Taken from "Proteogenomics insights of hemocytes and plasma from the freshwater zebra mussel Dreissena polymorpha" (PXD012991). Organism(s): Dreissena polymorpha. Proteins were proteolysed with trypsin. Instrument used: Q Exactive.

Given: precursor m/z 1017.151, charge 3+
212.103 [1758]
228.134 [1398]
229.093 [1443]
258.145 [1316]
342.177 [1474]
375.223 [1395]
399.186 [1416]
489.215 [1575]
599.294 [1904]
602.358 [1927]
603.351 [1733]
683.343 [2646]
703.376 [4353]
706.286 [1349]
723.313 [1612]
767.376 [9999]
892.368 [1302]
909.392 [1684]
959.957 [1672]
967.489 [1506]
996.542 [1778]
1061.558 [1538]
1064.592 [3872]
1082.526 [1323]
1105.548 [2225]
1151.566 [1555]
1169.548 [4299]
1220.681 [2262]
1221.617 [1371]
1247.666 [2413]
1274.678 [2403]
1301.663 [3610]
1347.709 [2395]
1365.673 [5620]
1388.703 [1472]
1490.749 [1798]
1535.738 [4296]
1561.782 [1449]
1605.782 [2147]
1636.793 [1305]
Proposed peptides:
1. NNLM[+15.9949]YAWYDLSTPVPVSDSLPAAM[+15.9949]FSK, 90%
Calculated monoisotopic mass: 3048.4249 Da | Cleavages seen: 12 of 26 | Protein match: Sushi domain-containing protein (DPMN_100300, A0A9D4LH93) | Species: Dreissena polymorpha | Precursor neutral mass: 3048.431 Da
Identified fragments:
internal NL 228.134
b2 229.093
b3 342.177
internal PVSD 399.186
b4 489.215
y5 599.294
y13++ 683.343
y7-CH4SO 703.376
b6-NH3 706.286
b6 723.313
y7 767.376
b7-NH3 892.368
b7 909.392
y9 967.489
y10 1082.526
y11-CH4SO 1105.548
y11 1169.548
y13 1365.673
y15 1561.782